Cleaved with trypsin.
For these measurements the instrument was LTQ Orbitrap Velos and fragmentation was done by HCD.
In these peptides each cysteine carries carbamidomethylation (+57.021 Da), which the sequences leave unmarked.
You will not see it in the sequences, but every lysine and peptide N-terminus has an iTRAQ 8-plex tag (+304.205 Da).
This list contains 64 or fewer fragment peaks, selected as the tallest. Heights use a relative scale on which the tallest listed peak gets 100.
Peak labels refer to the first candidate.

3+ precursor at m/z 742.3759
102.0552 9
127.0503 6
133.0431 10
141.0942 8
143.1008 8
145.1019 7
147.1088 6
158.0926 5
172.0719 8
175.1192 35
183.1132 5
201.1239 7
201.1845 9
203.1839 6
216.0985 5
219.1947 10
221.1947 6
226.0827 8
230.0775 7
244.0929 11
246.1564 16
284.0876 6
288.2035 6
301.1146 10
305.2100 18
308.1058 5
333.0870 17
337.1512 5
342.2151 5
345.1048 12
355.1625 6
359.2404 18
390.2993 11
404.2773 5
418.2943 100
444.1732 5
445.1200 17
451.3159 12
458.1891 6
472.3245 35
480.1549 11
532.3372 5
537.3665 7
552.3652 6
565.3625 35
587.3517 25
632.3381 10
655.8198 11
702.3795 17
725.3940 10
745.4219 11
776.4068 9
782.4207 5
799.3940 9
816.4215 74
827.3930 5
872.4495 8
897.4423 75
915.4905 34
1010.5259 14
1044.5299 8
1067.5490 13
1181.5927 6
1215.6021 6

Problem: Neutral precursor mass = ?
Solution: 2224.106 Da = 3 × (m/z − 1.00728).

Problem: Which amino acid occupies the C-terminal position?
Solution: It is arginine (R).

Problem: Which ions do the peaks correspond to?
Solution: 418.29 = b1, 897.44 = b5, 816.42 = y7, 565.36 = b2, 175.12 = y1, 472.32 = y4, 915.49 = y8, 587.35 = y5, 305.21 = whole tag, 359.24 = y3, 702.38 = y6, 333.09 = int. CGD, 246.16 = y2, 1010.53 = b6, 1067.55 = b7, 345.10 = int. NDD, 390.30 = a1, 480.15 = int. FCGD, 244.09 = int. NE, 725.39 = b3, 301.11 = int. GNE, 133.04 = immonium C(cam), 102.06 = immonium E, 799.39 = y7-17, 172.07 = int. GN, 226.08 = int. NE-18, 1044.53 = y9, 537.37 = a2, 230.08 = int. ND, 1181.59 = b8, 458.19 = int. EVND, 1215.60 = y11, 308.11 = int. FC, 444.17 = int. VNDD, 782.42 = b4, 342.22 = y3-17, 158.09 = y1-17, 216.10 = int. NE-28

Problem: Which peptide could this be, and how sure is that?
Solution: IFCGDLGNEVNDDILAR, 0.99

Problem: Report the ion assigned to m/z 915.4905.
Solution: The ion y8 accounts for m/z 915.4905: the last 8 residues (VNDDILAR), charge 1+.

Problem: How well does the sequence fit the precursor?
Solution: The m/z should be 742.3773 in theory, so the error is -1.9 ppm.

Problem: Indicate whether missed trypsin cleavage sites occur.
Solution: No site was missed.

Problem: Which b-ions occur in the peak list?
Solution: b1, b2, b3, b4, b5, b6, b7 and b8.